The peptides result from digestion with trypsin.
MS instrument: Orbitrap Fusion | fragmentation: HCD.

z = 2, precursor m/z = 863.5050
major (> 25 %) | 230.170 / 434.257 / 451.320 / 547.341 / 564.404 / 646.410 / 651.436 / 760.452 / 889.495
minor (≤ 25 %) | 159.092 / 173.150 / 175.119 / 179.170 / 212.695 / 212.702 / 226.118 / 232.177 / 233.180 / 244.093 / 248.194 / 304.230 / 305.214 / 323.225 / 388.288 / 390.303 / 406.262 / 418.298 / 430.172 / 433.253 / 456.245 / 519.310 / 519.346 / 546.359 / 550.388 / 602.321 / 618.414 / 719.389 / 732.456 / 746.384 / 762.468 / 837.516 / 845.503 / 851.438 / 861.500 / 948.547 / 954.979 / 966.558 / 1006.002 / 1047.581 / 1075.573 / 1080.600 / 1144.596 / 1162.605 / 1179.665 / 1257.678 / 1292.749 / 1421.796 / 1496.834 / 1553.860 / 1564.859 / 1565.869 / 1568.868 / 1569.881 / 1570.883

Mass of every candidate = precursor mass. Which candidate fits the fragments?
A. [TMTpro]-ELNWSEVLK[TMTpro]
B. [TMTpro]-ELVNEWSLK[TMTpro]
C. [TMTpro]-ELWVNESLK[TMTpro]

It's B: [TMTpro]-ELVNEWSLK[TMTpro].

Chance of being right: 99%
Explained peaks: [(434.257, "b1"), (451.320, "y1"), (547.341, "b2"), (646.410, "b3"), (651.436, "y3"), (889.495, "b5"), (760.452, "b4"), (564.404, "y2"), (305.214, "whole tag"), (837.516, "y4"), (406.262, "a1"), (1075.573, "b6"), (519.346, "a2"), (618.414, "a3"), (1080.600, "y6"), (1162.605, "b7"), (1144.596, "b7-H2O"), (861.500, "a5"), (1047.581, "a6"), (966.558, "y5"), (159.092, "W immonium"), (244.093, "int. NE"), (732.456, "a4"), (1257.678, "b8-H2O"), (948.547, "y5-H2O"), (430.172, "int. NEW"), (1179.665, "y7"), (456.245, "int. LVNE"), (1292.749, "y8")]